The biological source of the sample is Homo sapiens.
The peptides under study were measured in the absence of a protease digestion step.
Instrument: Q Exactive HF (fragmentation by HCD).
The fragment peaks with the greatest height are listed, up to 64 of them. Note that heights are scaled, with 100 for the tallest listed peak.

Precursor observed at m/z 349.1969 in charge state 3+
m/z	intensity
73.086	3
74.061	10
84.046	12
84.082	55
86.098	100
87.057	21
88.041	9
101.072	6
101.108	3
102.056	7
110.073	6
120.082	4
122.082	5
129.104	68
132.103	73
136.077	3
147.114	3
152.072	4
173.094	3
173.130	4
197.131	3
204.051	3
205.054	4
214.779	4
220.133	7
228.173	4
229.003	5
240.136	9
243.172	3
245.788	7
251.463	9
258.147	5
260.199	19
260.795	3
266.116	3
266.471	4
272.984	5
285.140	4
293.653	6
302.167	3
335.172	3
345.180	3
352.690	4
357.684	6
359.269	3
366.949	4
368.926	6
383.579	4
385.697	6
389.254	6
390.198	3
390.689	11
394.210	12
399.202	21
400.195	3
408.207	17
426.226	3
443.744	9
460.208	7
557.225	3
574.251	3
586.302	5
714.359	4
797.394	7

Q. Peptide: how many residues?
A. It contains 9 residues.

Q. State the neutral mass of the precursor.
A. The m/z less the proton mass (1.00728), all multiplied by 3, is 1044.569 Da.

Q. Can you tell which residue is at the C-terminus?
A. L/I = leucine or isoleucine.

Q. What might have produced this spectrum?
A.
1. KESADRQVL | 99%

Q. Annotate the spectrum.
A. 86.098 -> Imm-L/I, 132.103 -> y1, 84.082 -> Imm-K-NH3, 408.207 -> b7²⁺, 84.046 -> Imm-E-H2O, 88.041 -> Imm-D, 240.136 -> b2-H2O, 797.394 -> b7-H2O, 102.056 -> Imm-E, 101.072 -> Imm-Q, 258.147 -> b2, 400.195 -> internal-DRQ, 101.108 -> a1, 173.094 -> b3²⁺, 345.180 -> b3, 335.172 -> b6-H2O²⁺

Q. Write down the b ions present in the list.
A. b2, b3 and b7.

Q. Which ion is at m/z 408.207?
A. Peak at m/z 408.207, assigned b7²⁺: the first 7 residues (KESADRQ), charge 2+.

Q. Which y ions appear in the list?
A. y1.